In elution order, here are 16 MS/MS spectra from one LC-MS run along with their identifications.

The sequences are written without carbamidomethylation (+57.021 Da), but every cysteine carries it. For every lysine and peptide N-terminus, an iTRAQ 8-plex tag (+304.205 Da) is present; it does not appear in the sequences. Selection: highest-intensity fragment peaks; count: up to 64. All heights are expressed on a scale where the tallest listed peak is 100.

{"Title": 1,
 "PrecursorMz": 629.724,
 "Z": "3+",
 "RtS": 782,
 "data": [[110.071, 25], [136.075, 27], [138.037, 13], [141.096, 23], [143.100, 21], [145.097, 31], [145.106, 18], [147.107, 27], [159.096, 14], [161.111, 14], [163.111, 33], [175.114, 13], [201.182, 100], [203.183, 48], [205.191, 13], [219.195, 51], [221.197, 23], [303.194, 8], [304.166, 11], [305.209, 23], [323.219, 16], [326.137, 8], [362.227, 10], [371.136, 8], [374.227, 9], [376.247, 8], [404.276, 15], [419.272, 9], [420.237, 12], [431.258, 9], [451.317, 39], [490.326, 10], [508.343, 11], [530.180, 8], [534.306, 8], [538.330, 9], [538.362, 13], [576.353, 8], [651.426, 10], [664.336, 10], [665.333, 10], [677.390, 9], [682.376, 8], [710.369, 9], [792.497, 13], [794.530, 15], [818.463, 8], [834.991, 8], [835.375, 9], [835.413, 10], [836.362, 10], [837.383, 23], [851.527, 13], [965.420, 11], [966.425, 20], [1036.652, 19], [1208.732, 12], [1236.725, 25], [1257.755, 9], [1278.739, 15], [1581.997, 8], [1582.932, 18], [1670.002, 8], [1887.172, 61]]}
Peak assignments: 451.317 [y1], 651.426 [y3], 851.527 [y5], 362.227 [b1], 794.530 [b2], 1036.652 [b4], 1236.725 [b6], 1208.732 [a6], 305.209 [cleaved tag]
Peptide call: GKIEAELSK - 0.90
Elemental formula: C63[13C]21H147N20[15N]3O24
Calculated mass: 1886.1605 Da
Cleavages seen: 5 of 8
Species: Arachis hypogaea
Precursor neutral mass: 1886.150 Da
Order not shown by the fragments: I3-E4, A5-E6, L7-S8

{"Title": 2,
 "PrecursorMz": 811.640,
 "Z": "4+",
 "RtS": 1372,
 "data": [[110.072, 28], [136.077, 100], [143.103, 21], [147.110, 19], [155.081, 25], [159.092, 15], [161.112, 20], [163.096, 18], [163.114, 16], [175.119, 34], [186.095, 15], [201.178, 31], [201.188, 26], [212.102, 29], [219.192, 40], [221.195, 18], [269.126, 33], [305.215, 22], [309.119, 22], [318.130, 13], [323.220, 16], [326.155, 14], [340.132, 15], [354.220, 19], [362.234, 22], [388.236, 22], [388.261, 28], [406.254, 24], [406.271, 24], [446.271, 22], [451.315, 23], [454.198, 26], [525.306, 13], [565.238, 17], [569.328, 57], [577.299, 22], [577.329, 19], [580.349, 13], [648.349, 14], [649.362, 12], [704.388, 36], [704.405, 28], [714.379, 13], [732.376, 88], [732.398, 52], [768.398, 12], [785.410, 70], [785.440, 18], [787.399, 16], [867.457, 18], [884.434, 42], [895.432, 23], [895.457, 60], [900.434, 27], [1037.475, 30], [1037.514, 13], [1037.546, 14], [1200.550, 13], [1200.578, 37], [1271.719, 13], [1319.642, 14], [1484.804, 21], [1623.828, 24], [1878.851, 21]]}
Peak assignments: 175.119 [y1], 446.271 [y4], 648.349 [y6], 785.410 [y7], 900.434 [y8], 1037.475 [y9], 1200.550 [y10], 884.434 [y15++], 406.254 [b1], 569.328 [b2], 732.376 [b3], 895.457 [b4], 1878.851 [y16-NH3], 714.379 [b3-H2O], 704.388 [a3], 867.457 [a4], 155.081 [internal PG], 212.102 [internal PN], 269.126 [internal PGN], 110.072 [Imm-H], 136.077 [Imm-Y], 159.092 [Imm-W]
Peptide call: TYYYPNNQQPGNLWYHDHAMGLTR - 0.99
Elemental formula: C140[13C]7H207N40[15N]O41S
Calculated mass: 3242.5299 Da
Cleavages seen: 12 of 23
Precursor neutral mass: 3242.531 Da
Order not shown by the fragments: P5-Q9, P10-W14, A19-M20, G21-T23

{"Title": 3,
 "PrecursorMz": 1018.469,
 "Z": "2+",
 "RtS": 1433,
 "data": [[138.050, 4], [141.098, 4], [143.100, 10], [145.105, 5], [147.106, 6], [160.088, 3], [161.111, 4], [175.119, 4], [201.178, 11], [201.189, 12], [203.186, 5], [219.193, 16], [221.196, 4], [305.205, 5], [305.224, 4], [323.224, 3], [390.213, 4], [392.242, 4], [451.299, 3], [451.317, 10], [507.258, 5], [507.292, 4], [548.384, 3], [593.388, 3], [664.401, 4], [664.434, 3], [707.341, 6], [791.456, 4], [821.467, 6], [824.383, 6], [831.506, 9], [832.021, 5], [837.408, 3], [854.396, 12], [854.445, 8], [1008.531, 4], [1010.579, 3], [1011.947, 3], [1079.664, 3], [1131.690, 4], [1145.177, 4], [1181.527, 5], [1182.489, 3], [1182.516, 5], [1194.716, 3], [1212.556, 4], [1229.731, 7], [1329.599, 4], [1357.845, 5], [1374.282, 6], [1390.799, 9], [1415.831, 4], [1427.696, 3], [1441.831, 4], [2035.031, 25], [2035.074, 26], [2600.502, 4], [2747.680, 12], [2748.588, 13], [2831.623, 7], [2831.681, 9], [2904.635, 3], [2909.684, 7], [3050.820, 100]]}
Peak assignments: 175.119 [y1], 390.213 [y4], 707.341 [y7], 1212.556 [y11], 392.242 [b1], 824.383 [b5], 1182.516 [b8], 1329.599 [b9]
Peptide call: SDTSEGWDFPGYGASR - 0.90
Elemental formula: C82[13C]7H126N23[15N]O31
Calculated mass: 2034.9226 Da
Cleavages seen: 6 of 15
Precursor neutral mass: 2034.923 Da
Order not shown by the fragments: D2-E5, G6-D8, P10-Y12, G13-S15

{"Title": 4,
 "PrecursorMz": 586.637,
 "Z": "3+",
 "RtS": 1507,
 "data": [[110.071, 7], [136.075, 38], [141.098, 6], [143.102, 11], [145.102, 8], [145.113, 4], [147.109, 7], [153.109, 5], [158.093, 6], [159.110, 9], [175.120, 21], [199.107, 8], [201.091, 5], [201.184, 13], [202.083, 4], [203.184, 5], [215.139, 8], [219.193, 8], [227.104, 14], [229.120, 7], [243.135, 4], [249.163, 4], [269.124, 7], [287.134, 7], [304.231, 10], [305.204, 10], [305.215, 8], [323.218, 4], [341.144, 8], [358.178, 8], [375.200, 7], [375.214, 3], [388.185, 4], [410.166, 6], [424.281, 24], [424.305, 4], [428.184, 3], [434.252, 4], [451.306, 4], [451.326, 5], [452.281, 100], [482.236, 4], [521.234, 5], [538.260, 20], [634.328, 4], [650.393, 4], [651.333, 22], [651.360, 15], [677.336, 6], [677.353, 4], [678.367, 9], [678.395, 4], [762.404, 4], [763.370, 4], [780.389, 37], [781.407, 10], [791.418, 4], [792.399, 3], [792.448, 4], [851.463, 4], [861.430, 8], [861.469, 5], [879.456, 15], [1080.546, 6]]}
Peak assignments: 175.120 [y1], 375.200 [y3], 538.260 [y4], 651.333 [y5], 780.389 [y6], 1080.546 [y9], 452.281 [b1], 678.367 [b3], 879.456 [b5], 158.093 [y1-NH3], 287.134 [y2-NH3], 358.178 [y3-NH3], 521.234 [y4-NH3], 634.328 [y5-NH3], 763.370 [y6-NH3], 861.430 [b5-H2O], 424.281 [a1], 650.393 [a3], 851.463 [a5], 199.107 [internal PE-CO], 202.083 [internal NS], 215.139 [internal EL-CO], 227.104 [internal PE], 229.120 [internal VE], 243.135 [internal EL], 341.144 [internal PEN], 136.075 [Imm-Y], 305.215 [cleaved tag]
Peptide call: FPENSVELYAER - 0.99
Elemental formula: C72[13C]7H120N19[15N]O25
Calculated mass: 1756.8939 Da
Cleavages seen: 8 of 11
Precursor neutral mass: 1756.889 Da
Order not shown by the fragments: P2-E3, N4-S5, A10-E11

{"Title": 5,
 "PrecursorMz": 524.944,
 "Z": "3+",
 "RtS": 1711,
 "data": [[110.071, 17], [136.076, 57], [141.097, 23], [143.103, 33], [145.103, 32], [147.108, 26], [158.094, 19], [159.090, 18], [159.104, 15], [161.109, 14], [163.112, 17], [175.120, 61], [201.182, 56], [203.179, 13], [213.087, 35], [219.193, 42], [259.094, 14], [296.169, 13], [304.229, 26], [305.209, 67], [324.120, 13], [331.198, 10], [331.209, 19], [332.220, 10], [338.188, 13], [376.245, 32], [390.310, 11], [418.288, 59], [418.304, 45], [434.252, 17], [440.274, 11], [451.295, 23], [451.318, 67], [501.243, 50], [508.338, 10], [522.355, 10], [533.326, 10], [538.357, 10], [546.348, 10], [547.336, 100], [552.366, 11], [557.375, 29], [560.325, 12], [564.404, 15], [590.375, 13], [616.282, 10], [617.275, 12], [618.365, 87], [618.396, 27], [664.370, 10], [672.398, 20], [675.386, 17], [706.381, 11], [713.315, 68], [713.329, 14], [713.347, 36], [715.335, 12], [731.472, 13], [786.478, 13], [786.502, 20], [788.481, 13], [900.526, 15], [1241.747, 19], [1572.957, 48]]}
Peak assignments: 175.120 [y1], 338.188 [y2], 501.243 [y3], 616.282 [y4], 713.329 [y5], 418.304 [b1], 547.336 [b2], 618.365 [b3], 731.472 [b4], 158.094 [y1-NH3], 390.310 [a1], 590.375 [a3], 136.076 [Imm-Y]
Peptide call: LEAIEPDYYR - 0.99
Elemental formula: C65[13C]7H109N16[15N]O22
Calculated mass: 1571.8138 Da
Cleavages seen: 9 of 9
Precursor neutral mass: 1571.810 Da
Order not shown by the fragments: none

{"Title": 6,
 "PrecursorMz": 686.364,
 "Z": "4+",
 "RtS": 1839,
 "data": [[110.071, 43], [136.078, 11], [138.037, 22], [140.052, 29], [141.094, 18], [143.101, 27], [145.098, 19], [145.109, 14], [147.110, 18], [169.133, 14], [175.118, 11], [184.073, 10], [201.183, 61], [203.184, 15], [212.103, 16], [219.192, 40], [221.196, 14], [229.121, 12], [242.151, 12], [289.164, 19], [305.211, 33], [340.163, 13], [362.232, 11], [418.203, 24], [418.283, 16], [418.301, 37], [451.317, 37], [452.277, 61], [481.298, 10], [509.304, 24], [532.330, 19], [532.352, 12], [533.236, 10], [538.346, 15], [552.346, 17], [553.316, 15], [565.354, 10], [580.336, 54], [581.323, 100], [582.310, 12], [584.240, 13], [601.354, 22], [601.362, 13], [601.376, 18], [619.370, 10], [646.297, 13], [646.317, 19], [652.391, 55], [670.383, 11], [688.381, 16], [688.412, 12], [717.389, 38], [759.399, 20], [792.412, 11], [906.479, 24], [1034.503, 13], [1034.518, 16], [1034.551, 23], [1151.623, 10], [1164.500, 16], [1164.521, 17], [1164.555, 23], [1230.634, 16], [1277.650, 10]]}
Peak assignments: 451.317 [y1], 565.354 [y2], 652.391 [y3], 452.277 [b1], 581.323 [b2], 792.412 [b4], 1164.555 [b7], 1277.650 [b8], 340.163 [internal PNQ], 305.211 [cleaved tag]
Peptide call: FEPNQEDLILQGDSSISNK - 0.90
Elemental formula: C105[13C]14H192N30[15N]2O41
Calculated mass: 2741.4333 Da
Cleavages seen: 8 of 18
Precursor neutral mass: 2741.427 Da
Order not shown by the fragments: P3-N4, Q5-D7, I9-I16

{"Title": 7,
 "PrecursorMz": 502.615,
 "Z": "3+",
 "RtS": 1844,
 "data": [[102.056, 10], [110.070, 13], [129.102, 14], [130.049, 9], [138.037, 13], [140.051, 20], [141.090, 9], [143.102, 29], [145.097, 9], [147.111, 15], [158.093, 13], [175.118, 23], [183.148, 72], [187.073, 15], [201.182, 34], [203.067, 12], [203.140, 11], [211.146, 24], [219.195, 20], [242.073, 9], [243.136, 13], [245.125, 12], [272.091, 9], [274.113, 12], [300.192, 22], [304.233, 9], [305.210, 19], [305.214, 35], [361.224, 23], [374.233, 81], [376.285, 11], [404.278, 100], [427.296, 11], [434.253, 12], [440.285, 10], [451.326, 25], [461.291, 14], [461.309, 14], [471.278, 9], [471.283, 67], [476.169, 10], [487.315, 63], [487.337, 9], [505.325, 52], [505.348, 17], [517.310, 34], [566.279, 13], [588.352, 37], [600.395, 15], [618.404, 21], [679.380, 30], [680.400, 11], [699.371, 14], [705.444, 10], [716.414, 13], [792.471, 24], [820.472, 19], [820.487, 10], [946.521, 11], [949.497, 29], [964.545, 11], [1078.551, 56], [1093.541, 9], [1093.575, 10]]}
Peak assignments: 203.140 [y2], 300.192 [y3], 404.278 [b1], 505.325 [b2], 618.404 [b3], 705.444 [b4], 820.472 [b5], 1093.575 [b8], 487.315 [b2-H2O], 600.395 [b3-H2O], 946.521 [b7-H2O], 376.285 [a1], 792.471 [a5], 102.056 [Imm-E], 305.214 [cleaved tag]
Peptide call: VTISDSGELPIA - 0.99
Elemental formula: C59[13C]7H112N15[15N]O23
Calculated mass: 1504.8291 Da
Cleavages seen: 8 of 11
Species: Arachis hypogaea
Precursor neutral mass: 1504.823 Da
Order not shown by the fragments: S6-E8, I11-A12

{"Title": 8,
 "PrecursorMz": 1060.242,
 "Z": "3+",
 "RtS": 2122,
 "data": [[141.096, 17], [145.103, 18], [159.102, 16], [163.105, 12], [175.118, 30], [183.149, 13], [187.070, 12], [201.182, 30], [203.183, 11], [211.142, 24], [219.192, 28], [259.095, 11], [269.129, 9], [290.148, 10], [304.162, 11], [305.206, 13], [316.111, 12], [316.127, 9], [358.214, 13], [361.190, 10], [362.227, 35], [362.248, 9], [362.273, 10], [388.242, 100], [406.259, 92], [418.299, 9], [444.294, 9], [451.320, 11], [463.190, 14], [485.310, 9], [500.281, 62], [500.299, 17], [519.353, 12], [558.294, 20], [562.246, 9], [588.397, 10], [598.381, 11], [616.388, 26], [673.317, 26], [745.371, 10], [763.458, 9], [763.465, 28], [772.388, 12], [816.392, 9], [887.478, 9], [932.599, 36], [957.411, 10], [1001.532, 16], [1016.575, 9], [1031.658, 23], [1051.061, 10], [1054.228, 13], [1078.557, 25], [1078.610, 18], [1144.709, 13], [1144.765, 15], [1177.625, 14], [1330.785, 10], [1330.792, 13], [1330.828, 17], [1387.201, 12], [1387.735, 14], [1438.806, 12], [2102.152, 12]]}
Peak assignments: 175.118 [y1], 304.162 [y2], 500.281 [y4], 932.599 [y5], 1031.658 [y6], 1144.709 [y7], 1330.792 [y9], 1001.532 [y16++], 1051.061 [y17++], 1387.201 [y23++], 406.259 [b1], 616.388 [b3], 763.465 [b4], 1078.557 [b7], 1177.625 [b8], 485.310 [b2-H2O], 598.381 [b3-H2O], 588.397 [a3], 1054.228 [prec-H2O+++], 316.111 [internal AED], 673.317 [internal PIFAED]
Peptide call: TPIFAEDVLGGEEGEGELVKPVER - 0.90
Elemental formula: C127[13C]14H228N34[15N]2O46
Calculated mass: 3177.7019 Da
Cleavages seen: 12 of 23
Precursor neutral mass: 3177.704 Da
Order not shown by the fragments: P2-I3, A5-D7, L9-E15, G16-E17, P21-V22

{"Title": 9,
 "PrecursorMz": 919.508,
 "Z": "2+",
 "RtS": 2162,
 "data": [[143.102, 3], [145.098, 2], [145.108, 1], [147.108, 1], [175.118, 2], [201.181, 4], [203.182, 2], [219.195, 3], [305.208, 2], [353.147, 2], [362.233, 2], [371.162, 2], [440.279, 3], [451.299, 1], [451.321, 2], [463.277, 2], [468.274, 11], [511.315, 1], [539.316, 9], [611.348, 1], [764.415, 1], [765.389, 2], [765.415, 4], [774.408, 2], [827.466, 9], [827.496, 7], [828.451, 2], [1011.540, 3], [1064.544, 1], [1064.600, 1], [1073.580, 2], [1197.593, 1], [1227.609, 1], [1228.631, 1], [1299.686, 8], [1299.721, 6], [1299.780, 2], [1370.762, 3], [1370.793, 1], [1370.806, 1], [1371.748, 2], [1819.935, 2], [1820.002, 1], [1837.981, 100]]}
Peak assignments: 175.118 [y1], 827.466 [y8], 1299.721 [y12], 1370.762 [y13], 468.274 [b1], 539.316 [b2], 1011.540 [b6], 765.415 [b4-H2O], 440.279 [a1], 511.315 [a2]
Peptide call: YAPFLDGPISAVQR - 0.90
Elemental formula: C78[13C]7H132N21[15N]O23
Calculated mass: 1837.0041 Da
Cleavages seen: 4 of 13
Precursor neutral mass: 1837.001 Da
Order not shown by the fragments: P3-D6, G7-Q13

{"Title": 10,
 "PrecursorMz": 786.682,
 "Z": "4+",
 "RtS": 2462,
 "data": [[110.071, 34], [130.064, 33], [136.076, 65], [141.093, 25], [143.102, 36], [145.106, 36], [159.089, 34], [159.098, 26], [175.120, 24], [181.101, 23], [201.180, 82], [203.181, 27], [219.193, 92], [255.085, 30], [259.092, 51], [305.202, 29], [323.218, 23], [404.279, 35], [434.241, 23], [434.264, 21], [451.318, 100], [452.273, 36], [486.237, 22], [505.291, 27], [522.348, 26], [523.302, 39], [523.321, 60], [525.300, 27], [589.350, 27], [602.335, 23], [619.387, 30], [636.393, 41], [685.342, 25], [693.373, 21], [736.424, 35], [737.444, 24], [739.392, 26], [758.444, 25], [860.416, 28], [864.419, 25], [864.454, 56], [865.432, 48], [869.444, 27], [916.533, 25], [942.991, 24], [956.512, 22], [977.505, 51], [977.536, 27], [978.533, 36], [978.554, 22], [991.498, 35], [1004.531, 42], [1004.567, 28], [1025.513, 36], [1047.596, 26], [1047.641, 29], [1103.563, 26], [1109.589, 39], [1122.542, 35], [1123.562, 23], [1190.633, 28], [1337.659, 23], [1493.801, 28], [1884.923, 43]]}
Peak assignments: 175.120 [y1], 860.416 [y8], 869.444 [y14++], 1884.923 [y15], 942.991 [y15++], 404.279 [b1], 589.350 [b3], 736.424 [b4], 1047.596 [b7], 739.392 [y11-NH3++], 916.533 [b6-H2O], 136.076 [Imm-Y]
Peptide call: VQGFPTILVFGADKDSPAPYEGAR - 0.90
Elemental formula: C130[13C]14H223N35[15N]2O41
Calculated mass: 3142.6913 Da
Cleavages seen: 8 of 23
Precursor neutral mass: 3142.699 Da
Order not shown by the fragments: Q2-G3, P5-I7, L8-V9, G11-S16, P17-A23

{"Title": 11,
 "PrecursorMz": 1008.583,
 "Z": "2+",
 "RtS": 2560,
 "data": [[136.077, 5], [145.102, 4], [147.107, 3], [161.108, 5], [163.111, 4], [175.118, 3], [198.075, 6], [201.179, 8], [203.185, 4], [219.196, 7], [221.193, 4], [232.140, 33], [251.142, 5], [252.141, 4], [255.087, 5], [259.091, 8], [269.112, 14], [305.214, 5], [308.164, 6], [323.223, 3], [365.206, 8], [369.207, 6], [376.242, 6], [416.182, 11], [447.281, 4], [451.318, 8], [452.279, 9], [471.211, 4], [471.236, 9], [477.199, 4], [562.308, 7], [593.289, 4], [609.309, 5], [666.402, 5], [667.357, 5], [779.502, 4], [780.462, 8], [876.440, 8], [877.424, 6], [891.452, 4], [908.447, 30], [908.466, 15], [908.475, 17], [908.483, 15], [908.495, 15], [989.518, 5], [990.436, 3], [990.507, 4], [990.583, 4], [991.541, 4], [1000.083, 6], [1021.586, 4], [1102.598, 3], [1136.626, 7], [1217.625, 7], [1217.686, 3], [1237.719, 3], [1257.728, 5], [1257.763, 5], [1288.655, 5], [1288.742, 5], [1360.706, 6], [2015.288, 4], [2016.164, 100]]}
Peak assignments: 451.318 [y1], 666.402 [y3], 779.502 [y4], 562.308 [y7++], 452.279 [b1], 780.462 [b4], 1021.586 [b6], 1136.626 [b7], 1000.083 [prec-NH3++], 2016.164 [prec], 305.214 [cleaved tag]
Peptide call: FSQIIQDTITNK - 0.90
Elemental formula: C76[13C]14H150N22[15N]2O27
Calculated mass: 2015.1513 Da
Cleavages seen: 8 of 11
Species: Arachis hypogaea
Precursor neutral mass: 2015.151 Da
Order not shown by the fragments: S2-I4, T10-N11

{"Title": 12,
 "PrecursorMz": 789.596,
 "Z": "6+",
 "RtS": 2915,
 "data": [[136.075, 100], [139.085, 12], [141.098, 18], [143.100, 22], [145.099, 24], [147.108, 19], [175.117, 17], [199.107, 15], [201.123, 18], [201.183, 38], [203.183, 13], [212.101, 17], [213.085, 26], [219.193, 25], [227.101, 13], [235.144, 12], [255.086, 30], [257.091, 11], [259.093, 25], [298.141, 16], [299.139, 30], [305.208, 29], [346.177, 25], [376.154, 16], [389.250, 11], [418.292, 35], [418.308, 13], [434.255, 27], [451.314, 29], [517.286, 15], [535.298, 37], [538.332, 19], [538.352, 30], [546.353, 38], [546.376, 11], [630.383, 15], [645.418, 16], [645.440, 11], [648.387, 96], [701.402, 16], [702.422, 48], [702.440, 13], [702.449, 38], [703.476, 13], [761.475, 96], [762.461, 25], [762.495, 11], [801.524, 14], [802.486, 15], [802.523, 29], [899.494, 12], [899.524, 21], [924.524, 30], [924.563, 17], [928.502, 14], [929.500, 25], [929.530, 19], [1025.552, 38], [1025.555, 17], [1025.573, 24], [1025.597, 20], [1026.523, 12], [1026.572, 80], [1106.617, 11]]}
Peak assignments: 451.314 [y1], 538.352 [y2], 701.402 [y3], 899.524 [y5], 434.255 [b1], 535.298 [b2], 648.387 [b3], 761.475 [b4], 924.524 [b5], 517.286 [b2-H2O], 630.383 [b3-H2O], 136.075 [Imm-Y]
Peptide call: ETLIYVTAVYTGTGVQKPDYLATVDIDPNSPTYSK - 0.90
Elemental formula: C194[13C]21H339N48[15N]3O67
Calculated mass: 4731.5303 Da
Cleavages seen: 9 of 34
Precursor neutral mass: 4731.532 Da
Order not shown by the fragments: V6-S30, P31-T32

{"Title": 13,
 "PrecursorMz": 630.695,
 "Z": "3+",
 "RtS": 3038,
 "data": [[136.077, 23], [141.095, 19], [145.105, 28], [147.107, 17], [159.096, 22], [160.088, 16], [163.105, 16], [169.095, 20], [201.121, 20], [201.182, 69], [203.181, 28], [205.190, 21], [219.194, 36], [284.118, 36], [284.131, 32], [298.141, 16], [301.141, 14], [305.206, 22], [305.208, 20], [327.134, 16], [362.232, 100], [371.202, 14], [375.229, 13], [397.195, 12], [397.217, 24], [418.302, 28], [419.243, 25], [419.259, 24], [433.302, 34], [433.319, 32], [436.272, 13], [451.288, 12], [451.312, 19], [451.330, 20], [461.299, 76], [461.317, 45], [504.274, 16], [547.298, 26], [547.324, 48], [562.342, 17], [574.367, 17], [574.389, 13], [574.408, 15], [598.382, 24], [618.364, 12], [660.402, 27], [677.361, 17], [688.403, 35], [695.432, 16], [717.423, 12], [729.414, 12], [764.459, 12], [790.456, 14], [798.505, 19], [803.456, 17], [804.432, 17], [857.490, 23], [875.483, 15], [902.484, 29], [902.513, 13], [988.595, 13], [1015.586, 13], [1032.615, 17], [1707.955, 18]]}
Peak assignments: 375.229 [y3], 504.274 [y4], 688.403 [y6], 902.484 [y8], 1015.586 [y9], 419.259 [b1], 547.324 [b2], 660.402 [b3], 875.483 [b5], 988.595 [b6], 729.414 [b4-H2O], 857.490 [b5-H2O]
Peptide call: NQLSQLVDALELSR - 0.99
Elemental formula: C74[13C]7H140N23[15N]O27
Calculated mass: 1889.0525 Da
Cleavages seen: 8 of 13
Precursor neutral mass: 1889.063 Da
Order not shown by the fragments: S4-Q5, V7-D8, A9-L10, L12-R14

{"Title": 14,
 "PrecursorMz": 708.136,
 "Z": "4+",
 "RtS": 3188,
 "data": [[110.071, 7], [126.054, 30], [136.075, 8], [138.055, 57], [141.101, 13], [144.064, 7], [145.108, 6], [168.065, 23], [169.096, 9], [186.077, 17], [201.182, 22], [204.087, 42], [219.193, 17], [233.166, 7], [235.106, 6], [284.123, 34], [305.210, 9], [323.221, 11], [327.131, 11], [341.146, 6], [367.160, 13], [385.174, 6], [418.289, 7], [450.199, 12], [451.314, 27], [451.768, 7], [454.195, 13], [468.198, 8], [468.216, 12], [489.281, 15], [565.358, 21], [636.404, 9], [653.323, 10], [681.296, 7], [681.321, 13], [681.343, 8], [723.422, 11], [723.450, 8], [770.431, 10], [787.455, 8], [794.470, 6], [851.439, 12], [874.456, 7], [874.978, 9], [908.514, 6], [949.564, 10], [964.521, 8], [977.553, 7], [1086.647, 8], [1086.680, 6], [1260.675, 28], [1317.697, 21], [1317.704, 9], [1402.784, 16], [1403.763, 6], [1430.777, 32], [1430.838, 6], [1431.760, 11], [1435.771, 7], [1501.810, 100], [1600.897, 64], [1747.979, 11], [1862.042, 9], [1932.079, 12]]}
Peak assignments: 451.314 [y1], 770.431 [y4], 418.289 [b1], 451.768 [b5++], 1086.647 [b7], 1435.771 [b10], 110.071 [Imm-H], 136.075 [Imm-Y], 305.210 [cleaved tag]
Peptide call: LLSHFLAYGEVEEGPLGFDK - 0.85 / LSHSRPHRSTTPSLMNSANK - 0.10
Another sequence also explains some of the peaks.
Elemental formula: C118[13C]14H201N29[15N]2O37
Calculated mass: 2828.5210 Da
Cleavages seen: 6 of 19
Species: Arachis hypogaea
Precursor neutral mass: 2828.515 Da
Order not shown by the fragments: L2-F5, L6-A7, Y8-E10, V11-L16, G17-D19

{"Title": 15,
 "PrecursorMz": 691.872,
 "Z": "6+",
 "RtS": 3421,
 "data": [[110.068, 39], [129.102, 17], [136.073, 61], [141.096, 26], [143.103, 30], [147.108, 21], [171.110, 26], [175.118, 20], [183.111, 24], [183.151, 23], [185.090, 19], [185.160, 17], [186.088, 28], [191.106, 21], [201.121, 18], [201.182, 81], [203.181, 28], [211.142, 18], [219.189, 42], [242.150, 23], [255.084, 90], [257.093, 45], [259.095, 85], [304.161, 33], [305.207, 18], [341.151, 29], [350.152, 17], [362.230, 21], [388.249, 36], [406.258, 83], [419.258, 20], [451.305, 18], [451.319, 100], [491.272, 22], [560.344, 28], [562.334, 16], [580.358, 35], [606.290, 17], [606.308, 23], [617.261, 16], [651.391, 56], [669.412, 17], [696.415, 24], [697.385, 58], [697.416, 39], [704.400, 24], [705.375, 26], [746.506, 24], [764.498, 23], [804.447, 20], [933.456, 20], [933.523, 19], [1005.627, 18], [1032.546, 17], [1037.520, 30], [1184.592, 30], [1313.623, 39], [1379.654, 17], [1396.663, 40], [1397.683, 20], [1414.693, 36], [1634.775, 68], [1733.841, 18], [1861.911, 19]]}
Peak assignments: 451.319 [y1], 580.358 [y2], 651.391 [y3], 1005.627 [y7], 406.258 [b1], 560.344 [b3], 697.385 [b4], 1037.520 [b7], 1184.592 [b8], 1313.623 [b9], 1414.693 [b10], 1634.775 [b12], 1733.841 [b13], 1396.663 [b10-H2O], 1397.683 [b10-NH3], 242.150 [internal GIA], 136.073 [Imm-Y]
Peptide call: TPGHPENFETYGVEVTTGPLGQGIANAVGLALAEK - 0.90
Elemental formula: C171[13C]14H293N47[15N]2O58
Calculated mass: 4145.1894 Da
Cleavages seen: 13 of 34
Precursor neutral mass: 4145.188 Da
Order not shown by the fragments: P2-G3, P5-N7, Y11-G12, E14-V28, G29-L32

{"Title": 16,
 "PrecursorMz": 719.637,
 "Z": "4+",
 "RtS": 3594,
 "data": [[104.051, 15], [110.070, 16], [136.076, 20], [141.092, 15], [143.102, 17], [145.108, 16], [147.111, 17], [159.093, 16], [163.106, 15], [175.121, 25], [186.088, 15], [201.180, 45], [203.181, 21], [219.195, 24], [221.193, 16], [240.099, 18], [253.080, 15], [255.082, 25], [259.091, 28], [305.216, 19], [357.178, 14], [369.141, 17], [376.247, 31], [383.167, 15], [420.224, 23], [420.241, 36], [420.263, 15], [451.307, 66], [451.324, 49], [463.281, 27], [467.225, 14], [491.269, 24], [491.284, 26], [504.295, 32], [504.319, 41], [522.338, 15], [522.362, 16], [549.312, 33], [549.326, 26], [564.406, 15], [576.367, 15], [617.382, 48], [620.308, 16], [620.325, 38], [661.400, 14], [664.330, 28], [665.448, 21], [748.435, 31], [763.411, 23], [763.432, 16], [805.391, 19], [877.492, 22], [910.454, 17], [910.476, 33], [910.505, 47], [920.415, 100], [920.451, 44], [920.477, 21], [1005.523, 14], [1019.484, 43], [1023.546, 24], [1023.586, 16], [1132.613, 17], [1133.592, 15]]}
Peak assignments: 451.324 [y1], 564.406 [y2], 665.448 [y3], 376.247 [b1], 617.382 [b3], 748.435 [b4], 877.492 [b5], 1005.523 [b6], 1133.592 [b7], 104.051 [Imm-M]
Peptide call: AQLMEQQFQQEVMMLATLK - 0.99
Elemental formula: C112[13C]14H211N31[15N]2O36S3
Calculated mass: 2874.5267 Da
Cleavages seen: 9 of 18
Precursor neutral mass: 2874.519 Da
Order not shown by the fragments: Q2-L3, F8-A16

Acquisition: Material from Arachis hypogaea was analysed. Conditions of this sample: run type: fraction series; material: shell; extract: high-pH reversed-phase peptide fraction; itraq channels: mixed treatment conditions. Digestion protease: trypsin. MS/MS acquired on TripleTOF 5600.